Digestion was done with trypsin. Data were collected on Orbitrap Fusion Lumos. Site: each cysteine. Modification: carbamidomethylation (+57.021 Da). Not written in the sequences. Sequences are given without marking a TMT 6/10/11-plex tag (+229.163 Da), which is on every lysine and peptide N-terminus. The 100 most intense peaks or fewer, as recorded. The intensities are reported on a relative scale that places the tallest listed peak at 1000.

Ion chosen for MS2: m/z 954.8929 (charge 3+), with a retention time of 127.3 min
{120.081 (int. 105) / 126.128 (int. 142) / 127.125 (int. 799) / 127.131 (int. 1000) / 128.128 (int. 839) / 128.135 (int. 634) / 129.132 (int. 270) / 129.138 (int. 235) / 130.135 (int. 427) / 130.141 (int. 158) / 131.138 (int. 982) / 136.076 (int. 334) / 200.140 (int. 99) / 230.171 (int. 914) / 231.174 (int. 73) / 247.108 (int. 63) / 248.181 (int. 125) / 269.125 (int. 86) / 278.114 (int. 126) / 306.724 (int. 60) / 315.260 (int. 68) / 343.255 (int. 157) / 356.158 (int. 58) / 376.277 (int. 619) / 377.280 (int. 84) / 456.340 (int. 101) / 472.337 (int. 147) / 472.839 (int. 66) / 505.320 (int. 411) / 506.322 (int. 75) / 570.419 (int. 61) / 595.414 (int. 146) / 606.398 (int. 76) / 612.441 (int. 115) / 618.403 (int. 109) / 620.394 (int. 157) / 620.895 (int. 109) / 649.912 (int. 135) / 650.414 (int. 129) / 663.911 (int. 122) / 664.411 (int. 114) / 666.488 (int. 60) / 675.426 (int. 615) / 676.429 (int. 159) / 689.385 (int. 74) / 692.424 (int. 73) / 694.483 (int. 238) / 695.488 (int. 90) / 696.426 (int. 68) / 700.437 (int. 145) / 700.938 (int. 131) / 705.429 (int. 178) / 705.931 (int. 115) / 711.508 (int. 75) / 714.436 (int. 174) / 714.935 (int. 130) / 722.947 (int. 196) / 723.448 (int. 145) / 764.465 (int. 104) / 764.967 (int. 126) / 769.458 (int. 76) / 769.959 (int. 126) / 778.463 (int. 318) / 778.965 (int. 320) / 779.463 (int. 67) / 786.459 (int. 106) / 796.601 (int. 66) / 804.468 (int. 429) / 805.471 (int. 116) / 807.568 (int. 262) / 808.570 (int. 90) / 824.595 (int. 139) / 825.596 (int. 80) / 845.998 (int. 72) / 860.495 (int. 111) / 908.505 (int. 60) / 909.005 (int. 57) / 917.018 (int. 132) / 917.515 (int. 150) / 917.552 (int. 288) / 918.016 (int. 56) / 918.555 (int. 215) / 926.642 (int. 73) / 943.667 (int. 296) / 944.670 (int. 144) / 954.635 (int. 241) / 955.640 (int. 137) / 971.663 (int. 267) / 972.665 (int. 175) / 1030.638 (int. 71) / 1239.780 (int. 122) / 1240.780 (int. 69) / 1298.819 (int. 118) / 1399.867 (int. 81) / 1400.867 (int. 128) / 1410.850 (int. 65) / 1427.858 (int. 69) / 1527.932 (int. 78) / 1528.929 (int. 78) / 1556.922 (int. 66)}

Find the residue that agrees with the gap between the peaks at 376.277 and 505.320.
The observed gap, 129.043, agrees with the residue mass of glutamate (E), 129.043.

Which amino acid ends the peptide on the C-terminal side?
It is lysine (K).

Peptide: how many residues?
Residue count: 21.

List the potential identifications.
1) IIRVLFPGNSTQYNILEGLEK 99%

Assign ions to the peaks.
120.081: imm F; 126.128: reporter; 127.125: reporter; 127.131: reporter; 128.128: reporter; 128.135: reporter; 129.132: reporter; 129.138: reporter; 130.135: reporter; 130.141: reporter; 131.138: reporter; 136.076: imm Y; 230.171: whole tag; 231.174: whole tag M+1; 269.125: internal-PGN; 278.114: internal-YN; 306.724: b3 2+; 315.260: a1; 343.255: b1; 356.158: internal-PGNS; 376.277: y1; 377.280: y1 M+1; 456.340: b2; 505.320: y2; 506.322: y2 M+1; 595.414: b3-NH3; 612.441: b3; 618.403: y3; 620.394: b9 2+; 620.895: b9 2+ M+1; 663.911: b10 2+; 664.411: b10 2+ M+1; 675.426: y4; 676.429: y4 M+1; 694.483: b4-NH3; 695.488: b4-NH3 M+1; 705.429: b11-H2O 2+; 705.931: b11-H2O 2+ M+1; 711.508: b4; 714.436: b11 2+; 714.935: b11 2+ M+1; 769.458: b12-H2O 2+; 769.959: b12-H2O 2+ M+1; 778.463: b12 2+; 778.965: b12 2+ M+1; 779.463: b12 2+ M+2; 786.459: y5-H2O; 796.601: a5; 804.468: y5; 805.471: y5 M+1; 807.568: b5-NH3; 808.570: b5-NH3 M+1; 824.595: b5; 825.596: b5 M+1; 908.505: b14-NH3 2+; 909.005: b14-NH3 2+ M+1; 917.018: b14 2+; 917.515: b14 2+ M+1; 917.552: y6; 918.016: b14 2+ M+2; 918.555: y6 M+1; 943.667: a6; 944.670: a6 M+1; 971.663: b6; 972.665: b6 M+1; 1030.638: y7; 1239.780: b9; 1240.780: b9 M+1; 1399.867: a11; 1400.867: a11 M+1; 1427.858: b11

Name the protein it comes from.
Microtubule-associated protein 1B (Map1b, P14873), residues 484 to 504.